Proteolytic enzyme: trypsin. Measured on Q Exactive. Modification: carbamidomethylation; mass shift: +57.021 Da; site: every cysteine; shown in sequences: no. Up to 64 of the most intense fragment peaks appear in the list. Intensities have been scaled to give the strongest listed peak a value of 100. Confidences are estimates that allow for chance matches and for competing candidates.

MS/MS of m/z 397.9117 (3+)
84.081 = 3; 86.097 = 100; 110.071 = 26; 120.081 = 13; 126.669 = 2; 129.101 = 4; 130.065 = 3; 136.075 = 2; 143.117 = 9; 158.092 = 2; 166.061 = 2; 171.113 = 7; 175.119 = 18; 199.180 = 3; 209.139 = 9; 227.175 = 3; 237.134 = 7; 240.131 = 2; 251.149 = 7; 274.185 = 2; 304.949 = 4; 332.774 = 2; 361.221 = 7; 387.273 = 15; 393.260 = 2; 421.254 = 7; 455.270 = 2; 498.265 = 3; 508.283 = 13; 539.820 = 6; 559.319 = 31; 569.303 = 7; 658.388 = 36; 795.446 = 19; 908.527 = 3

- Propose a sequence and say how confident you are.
  LGLLHVGDIVR - 99%

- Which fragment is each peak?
  175.119: y1
274.185: y2
387.273: y3
559.319: y5
658.388: y6
795.446: y7
908.527: y8
539.820: y10++
171.113: b2
158.092: y1-NH3
143.117: a2
199.180: int LL-CO
209.139: int HV-CO
227.175: int LL
237.134: int HV
251.149: int LH
421.254: int GLLH
86.097: L/I immonium
110.071: H immonium

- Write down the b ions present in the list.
  b2.

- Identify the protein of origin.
  MAGUK p55 subfamily member 6 (DPMN_188055, A0A9D4DQ46), residues 188 to 198.